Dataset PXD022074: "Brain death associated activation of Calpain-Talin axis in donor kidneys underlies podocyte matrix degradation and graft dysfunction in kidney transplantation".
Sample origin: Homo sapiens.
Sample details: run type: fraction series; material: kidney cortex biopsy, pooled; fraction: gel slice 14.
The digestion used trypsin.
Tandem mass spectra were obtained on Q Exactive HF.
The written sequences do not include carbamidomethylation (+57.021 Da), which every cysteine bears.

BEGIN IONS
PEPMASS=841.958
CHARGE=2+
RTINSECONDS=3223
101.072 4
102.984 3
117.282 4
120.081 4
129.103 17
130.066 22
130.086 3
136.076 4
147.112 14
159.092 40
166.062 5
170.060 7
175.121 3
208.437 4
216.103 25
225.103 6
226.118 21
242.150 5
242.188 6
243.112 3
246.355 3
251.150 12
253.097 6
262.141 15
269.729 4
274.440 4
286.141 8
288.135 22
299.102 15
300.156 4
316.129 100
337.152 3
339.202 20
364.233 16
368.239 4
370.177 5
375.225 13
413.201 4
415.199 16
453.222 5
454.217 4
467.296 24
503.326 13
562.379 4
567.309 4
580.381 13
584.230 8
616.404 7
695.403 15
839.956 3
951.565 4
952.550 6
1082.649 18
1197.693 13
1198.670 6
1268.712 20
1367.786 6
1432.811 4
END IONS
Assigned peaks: y1 (147.112), y2 (262.141), y3 (375.225), y4 (503.326), y5 (616.404), y9 (1082.649), y10 (1197.693), y11 (1268.712), y12 (1367.786), b2 (316.129), b3 (415.199), y1-H2O (129.103), y1-NH3 (130.086), y8-H2O (951.565), y8-NH3 (952.550), a2 (288.135), QP internal (226.118), LQ internal (242.150), LK internal (242.188), VAD internal (286.141), EVA internal (300.156), LQP internal (339.202), PQLK internal (467.296), PQLKI internal (580.381), immonium Q (101.072), immonium W (159.092)
Leading candidate: WEVADLQPQLKIDK - 99%
PTMs: none; Molecular formula: C77H123N19O23; Explained intensity: 66%; Bond coverage: 9 of 13; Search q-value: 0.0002; Species: Homo sapiens